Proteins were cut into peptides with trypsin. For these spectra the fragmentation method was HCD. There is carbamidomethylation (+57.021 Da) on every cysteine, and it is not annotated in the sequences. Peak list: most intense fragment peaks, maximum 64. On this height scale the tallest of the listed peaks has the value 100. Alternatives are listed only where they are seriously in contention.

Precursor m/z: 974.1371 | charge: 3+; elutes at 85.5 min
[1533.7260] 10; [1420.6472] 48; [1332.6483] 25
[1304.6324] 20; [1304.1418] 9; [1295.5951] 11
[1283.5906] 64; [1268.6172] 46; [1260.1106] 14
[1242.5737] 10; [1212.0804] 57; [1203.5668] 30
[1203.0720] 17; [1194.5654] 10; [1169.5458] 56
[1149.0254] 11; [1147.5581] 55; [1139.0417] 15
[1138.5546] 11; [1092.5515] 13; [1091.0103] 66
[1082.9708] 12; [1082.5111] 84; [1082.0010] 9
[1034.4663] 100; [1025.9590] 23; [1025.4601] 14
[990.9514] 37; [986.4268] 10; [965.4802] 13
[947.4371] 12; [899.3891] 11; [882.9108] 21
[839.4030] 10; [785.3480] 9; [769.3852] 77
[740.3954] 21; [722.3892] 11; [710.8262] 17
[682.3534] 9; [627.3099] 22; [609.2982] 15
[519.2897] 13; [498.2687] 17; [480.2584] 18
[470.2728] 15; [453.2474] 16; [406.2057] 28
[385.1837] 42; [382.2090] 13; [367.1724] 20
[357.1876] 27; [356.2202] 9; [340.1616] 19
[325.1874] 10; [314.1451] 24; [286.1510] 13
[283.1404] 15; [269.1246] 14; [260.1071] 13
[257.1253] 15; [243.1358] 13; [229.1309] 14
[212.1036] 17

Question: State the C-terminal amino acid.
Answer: It is arginine (R).

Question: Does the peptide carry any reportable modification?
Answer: None.

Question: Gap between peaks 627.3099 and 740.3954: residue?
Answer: Difference 113.0855, in line with leucine or isoleucine (L/I) (residue mass 113.0841).

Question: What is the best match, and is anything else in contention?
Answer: GGAAGALELLSSESGSLHNSPTDSYLGSSR
Chance of being right: 0.99
Alternative assignments: -

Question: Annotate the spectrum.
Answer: 229.13 -> a(4); 243.14 -> int LE; 257.13 -> b(4); 286.15 -> a(5); 314.15 -> b(5); 356.22 -> int LEL; 357.19 -> a(6); 367.17 -> b(6)-H2O; 385.18 -> b(6); 406.21 -> y(4); 470.27 -> a(7); 480.26 -> b(7)-H2O; 498.27 -> b(7); 519.29 -> y(5); 609.30 -> b(8)-H2O; 627.31 -> b(8); 682.35 -> y(6); 710.83 -> y(13) 2+; 722.39 -> b(9)-H2O; 740.40 -> b(9); 769.39 -> y(7); 839.40 -> y(16) 2+; 882.91 -> y(17) 2+; 947.44 -> y(18) 2+; 990.95 -> y(19) 2+; 1025.46 -> y(20)-H2O 2+; 1025.96 -> y(20)-NH3 2+; 1034.47 -> y(20) 2+; 1082.00 -> y(21)-H2O 2+; 1082.51 -> y(10); 1091.01 -> y(21) 2+; 1139.04 -> y(22)-NH3 2+; 1147.56 -> y(22) 2+; 1169.55 -> y(11); 1203.07 -> y(23)-H2O 2+; 1203.57 -> y(23)-NH3 2+; 1212.08 -> y(23) 2+; 1260.11 -> y(24)-NH3 2+; 1268.62 -> y(24) 2+; 1283.59 -> y(12); 1304.14 -> y(25) 2+; 1304.63 -> y(25) 2+ M+1; 1332.65 -> y(26) 2+; 1420.65 -> y(13); 1533.73 -> y(14)

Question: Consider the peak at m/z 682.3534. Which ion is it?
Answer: Identity of m/z 682.3534: y(6) - the last 6 residues (YLGSSR), charge 1+.

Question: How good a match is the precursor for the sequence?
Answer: +1.7 ppm, based on a calculated m/z of 974.1355.

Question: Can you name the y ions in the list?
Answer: y4, y5, y6, y7, y10, y11, y12, y13, y14, y16, y17, y18, y19, y20, y21, y22, y23, y24, y25 and y26.